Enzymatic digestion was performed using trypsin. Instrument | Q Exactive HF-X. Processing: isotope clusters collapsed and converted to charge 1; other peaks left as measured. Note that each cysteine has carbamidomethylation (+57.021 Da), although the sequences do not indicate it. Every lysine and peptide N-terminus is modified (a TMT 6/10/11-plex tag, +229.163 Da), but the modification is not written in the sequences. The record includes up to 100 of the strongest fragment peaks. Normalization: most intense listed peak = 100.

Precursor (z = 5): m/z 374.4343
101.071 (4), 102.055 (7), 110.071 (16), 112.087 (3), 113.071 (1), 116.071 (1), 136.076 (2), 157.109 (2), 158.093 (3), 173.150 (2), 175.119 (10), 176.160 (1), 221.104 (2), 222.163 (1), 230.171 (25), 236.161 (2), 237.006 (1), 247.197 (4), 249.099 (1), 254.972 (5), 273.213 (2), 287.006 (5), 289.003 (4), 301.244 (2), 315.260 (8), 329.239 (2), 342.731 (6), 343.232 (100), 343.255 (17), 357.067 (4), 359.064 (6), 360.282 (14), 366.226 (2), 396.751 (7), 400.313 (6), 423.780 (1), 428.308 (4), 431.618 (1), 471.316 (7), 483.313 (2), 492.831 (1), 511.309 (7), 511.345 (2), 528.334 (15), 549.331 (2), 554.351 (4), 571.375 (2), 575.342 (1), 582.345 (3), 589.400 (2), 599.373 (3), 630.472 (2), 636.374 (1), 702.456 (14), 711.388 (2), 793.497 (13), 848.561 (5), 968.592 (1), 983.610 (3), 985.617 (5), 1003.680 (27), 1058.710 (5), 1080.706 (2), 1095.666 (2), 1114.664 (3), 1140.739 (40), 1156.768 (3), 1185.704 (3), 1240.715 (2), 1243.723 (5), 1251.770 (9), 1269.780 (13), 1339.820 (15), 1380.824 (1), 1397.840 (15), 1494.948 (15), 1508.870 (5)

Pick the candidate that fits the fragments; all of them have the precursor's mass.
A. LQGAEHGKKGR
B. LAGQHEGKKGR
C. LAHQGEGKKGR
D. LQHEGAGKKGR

(A)
Ion types: b and y; matched: 10 for A, 8 for B, 4 for C and 6 for D.

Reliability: almost certain, 99%
Peak annotations: 175.119 = y1; 589.400 = y3; 1003.680 = y5; 1140.739 = y6; 1269.780 = y7; 1397.840 = y9; 343.255 = b1; 471.316 = b2; 528.334 = b3; 599.373 = b4; 157.109 = y1-H2O; 158.093 = y1-NH3; 1251.770 = y7-H2O; 1380.824 = y9-NH3; 1508.870 = y10-NH3; 511.309 = b3-NH3; 582.345 = b4-NH3; 711.388 = b5-NH3; 315.260 = a1; 571.375 = a4; 101.071 = imm(Q); 102.055 = imm(E); 110.071 = imm(H); 112.087 = imm(R-NH3); 230.171 = intact tag